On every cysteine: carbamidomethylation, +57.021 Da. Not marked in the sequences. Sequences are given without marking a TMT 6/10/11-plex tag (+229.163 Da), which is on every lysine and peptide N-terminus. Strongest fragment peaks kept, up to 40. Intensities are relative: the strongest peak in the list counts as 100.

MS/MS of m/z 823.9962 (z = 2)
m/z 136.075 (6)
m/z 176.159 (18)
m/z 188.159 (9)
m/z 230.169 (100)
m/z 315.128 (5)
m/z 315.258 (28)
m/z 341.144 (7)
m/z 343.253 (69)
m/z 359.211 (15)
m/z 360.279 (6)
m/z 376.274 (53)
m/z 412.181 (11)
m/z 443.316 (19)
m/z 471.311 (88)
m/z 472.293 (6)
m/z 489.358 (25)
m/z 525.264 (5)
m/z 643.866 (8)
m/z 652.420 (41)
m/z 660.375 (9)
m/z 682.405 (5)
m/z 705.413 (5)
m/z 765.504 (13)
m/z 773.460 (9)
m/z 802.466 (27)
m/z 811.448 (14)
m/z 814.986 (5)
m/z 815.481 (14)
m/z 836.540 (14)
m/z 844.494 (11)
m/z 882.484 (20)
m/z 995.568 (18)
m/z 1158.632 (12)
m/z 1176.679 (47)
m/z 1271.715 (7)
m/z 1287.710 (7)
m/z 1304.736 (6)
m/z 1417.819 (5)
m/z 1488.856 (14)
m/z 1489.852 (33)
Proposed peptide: LQPNEAIYLK
Match probability: 0.99
Mods: only the fixed ones
Chemical formula: C71[13C]8H129N15[15N]2O20
Calculated monoisotopic mass: 1645.9809 Da
Explained intensity: 80%
Bond coverage: 8 of 9
Protein: Glucose-6-phosphate 1-dehydrogenase (NEMVEDRAFT_v1g246951, A7SRK6)
Taxon: Nematostella vectensis
Order taken from the database: P3-N4
Explained peaks: y1 (376.274), y2 (489.358), y3 (652.420), y4 (765.504), y5 (836.540), y8 (1176.679), y9 (1304.736), b1 (343.253), b2 (471.311), b4 (682.405), b5 (811.448), b6 (882.484), b7 (995.568), b8 (1158.632), b9 (1271.715), y9-NH3 (1287.710), y9-H2O++ (643.866), a1 (315.258), a2 (443.316), precursor-H2O++ (814.986), precursor-NH3++ (815.481), NEA internal (315.128), PNE internal (341.144), PNEA internal (412.181), PNEAI internal (525.264), Imm-Y (136.075), tag ion (230.169)

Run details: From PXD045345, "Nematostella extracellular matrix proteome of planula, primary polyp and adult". The sample was taken from Nematostella vectensis. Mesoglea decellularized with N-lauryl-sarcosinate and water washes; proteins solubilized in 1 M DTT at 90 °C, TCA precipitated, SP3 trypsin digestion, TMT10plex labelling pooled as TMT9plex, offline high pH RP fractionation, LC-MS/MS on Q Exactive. Recorded for this sample: material: decellularized mesoglea (extracellular matrix). Enzymatic digestion was performed using trypsin. Spectra were acquired on Q Exactive.